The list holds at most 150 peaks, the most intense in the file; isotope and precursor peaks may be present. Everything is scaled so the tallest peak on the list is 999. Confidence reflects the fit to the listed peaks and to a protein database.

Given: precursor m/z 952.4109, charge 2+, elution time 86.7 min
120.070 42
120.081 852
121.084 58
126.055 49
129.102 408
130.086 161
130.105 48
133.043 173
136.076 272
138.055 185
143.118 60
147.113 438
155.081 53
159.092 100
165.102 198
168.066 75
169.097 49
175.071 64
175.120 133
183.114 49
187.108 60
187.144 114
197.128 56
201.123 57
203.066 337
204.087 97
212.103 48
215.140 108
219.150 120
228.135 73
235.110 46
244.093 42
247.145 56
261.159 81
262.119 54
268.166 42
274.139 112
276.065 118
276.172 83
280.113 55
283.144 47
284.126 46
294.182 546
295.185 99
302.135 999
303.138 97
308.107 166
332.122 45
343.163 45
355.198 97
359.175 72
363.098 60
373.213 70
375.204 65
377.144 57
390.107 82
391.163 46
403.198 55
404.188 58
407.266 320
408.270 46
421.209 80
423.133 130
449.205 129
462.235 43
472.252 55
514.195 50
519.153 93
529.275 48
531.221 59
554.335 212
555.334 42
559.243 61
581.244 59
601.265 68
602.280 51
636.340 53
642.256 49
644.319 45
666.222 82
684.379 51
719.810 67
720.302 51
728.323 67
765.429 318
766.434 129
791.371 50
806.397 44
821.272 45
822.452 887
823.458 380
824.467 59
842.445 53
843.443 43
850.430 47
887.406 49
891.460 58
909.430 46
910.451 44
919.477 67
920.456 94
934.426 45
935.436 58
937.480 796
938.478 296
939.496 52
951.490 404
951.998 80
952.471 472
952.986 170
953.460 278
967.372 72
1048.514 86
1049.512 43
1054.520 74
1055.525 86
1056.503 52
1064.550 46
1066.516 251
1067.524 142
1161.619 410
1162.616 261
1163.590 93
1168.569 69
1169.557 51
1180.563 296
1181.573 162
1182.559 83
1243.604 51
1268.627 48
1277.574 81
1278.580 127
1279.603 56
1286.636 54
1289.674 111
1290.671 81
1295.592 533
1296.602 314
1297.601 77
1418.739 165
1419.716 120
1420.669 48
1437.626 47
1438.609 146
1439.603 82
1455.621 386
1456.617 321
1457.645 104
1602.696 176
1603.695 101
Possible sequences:
#1 SDVFC[+57.0215]DNEN[+0.9840]GPNFLFK (prob. 99%)
Modified residues: carbamidomethylation on C5 and deamidation on N9
Calculated monoisotopic mass: 1902.8094 Da
Error: -1.1 ppm
Matched intensity: 61%
Cleavages seen: 13 of 15
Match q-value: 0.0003
Neutral mass: 1902.807 Da
Labelled peaks: 120.081 Imm-F, 121.084 Imm-F 13C, 129.102 y1-H2O, 130.086 y1-NH3, 130.105 y1-H2O 13C, 133.043 Imm-C(cam), 147.113 y1, 155.081 internal-GP, 175.071 a2, 203.066 b2, 212.103 internal-PN, 219.150 internal-VF-CO, 244.093 internal-NE, 247.145 internal-VF, 261.159 internal-FL, 262.119 internal-NF, 274.139 a3, 276.065 internal-C[+57.0215]D, 276.172 y2-H2O, 280.113 internal-FC[+57.0215]-CO, 284.126 b3-H2O, 294.182 y2, 295.185 y2 13C, 302.135 b3, 303.138 b3 13C, 308.107 internal-FC[+57.0215], 359.175 internal-PNF, 375.204 internal-NFL, 390.107 internal-C[+57.0215]DN, 407.266 y3, 408.270 y3 13C, 421.209 a4, 423.133 internal-FC[+57.0215]D, 449.205 b4, 472.252 internal-PNFL, 519.153 internal-C[+57.0215]DNE, 554.335 y4, 555.334 y4 13C, 765.429 y6, 766.434 y6 13C, 821.272 b7-NH3, 822.452 y7, 823.458 y7 13C, 824.467 y7 13C2, 920.456 y8-NH3, 937.480 y8, 938.478 y8 13C, 1048.514 y9-H2O, 1049.512 y9-H2O 13C, 1066.516 y9, 1067.524 y9 13C, 1180.563 y10, 1181.573 y10 13C, 1277.574 y11-H2O, 1295.592 y11, 1296.602 y11 13C, 1297.601 y11 13C2, 1455.621 y12, 1456.617 y12 13C, 1602.696 y13, 1603.695 y13 13C

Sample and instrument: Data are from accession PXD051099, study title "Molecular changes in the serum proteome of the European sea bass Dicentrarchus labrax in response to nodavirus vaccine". Sample: Dicentrarchus labrax. Conditions of this sample: material: blood serum. For digestion, trypsin was used. Measured on Orbitrap Exploris 480.